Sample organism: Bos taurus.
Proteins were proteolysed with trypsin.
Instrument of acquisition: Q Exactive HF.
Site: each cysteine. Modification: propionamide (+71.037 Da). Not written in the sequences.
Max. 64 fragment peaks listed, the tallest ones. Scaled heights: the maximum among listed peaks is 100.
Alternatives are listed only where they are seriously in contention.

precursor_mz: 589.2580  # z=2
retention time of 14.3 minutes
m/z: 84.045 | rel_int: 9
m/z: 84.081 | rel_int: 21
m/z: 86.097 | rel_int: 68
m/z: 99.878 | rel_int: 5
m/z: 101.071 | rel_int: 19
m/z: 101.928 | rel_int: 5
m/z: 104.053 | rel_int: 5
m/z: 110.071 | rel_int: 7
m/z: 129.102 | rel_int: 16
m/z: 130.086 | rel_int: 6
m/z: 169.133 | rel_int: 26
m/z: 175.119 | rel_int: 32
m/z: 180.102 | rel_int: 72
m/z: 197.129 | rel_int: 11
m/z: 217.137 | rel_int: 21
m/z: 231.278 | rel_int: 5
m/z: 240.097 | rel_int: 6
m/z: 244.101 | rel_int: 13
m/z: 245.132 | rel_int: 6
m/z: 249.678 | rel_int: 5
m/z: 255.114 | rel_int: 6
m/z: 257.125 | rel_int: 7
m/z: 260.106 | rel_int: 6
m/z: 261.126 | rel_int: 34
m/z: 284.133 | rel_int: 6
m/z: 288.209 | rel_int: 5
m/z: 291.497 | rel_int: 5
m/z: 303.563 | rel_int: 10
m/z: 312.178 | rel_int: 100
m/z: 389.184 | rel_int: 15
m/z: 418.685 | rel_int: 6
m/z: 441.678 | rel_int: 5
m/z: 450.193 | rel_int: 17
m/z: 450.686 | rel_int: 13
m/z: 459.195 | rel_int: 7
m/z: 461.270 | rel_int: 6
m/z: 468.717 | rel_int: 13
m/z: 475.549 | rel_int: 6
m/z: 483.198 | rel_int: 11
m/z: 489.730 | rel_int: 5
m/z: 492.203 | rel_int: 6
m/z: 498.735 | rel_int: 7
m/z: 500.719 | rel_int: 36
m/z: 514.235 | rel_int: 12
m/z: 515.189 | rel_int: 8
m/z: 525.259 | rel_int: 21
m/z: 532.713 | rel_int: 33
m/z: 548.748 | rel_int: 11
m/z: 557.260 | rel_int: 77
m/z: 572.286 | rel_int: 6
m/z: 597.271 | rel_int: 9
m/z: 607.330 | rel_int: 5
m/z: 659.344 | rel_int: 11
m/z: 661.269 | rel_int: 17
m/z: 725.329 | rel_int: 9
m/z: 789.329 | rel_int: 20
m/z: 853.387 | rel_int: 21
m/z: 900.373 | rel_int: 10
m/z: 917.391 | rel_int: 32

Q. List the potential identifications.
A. IM(+15.99)QQM(+15.99)SDHR
Assignment confidence: very strong

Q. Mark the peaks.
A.
| m/z | ion |
|---|---|
| 312.18 | y2+ |
| 557.26 | precursor-CH4SO++ |
| 86.10 | immonium L/I |
| 500.72 | y8-CH4SO++ |
| 261.13 | b2+ |
| 532.71 | y8++ |
| 917.39 | y7+ |
| 175.12 | y1+ |
| 853.39 | y7-CH4SO+ |
| 789.33 | y6+ |
| 101.07 | immonium Q |
| 450.19 | y7-H2O++ |
| 661.27 | y5+ |
| 389.18 | b3+ |
| 450.69 | y7-NH3++ |
| 514.24 | y4+ |
| 197.13 | b2-CH4SO+ |
| 900.37 | y7-NH3+ |
| 84.05 | immonium Q-NH3 |
| 725.33 | y6-CH4SO+ |
| 597.27 | y5-CH4SO+ |
| 257.13 | int(QQ) |
| 110.07 | immonium H |
| 459.20 | y7++ |
| 104.05 | immonium M |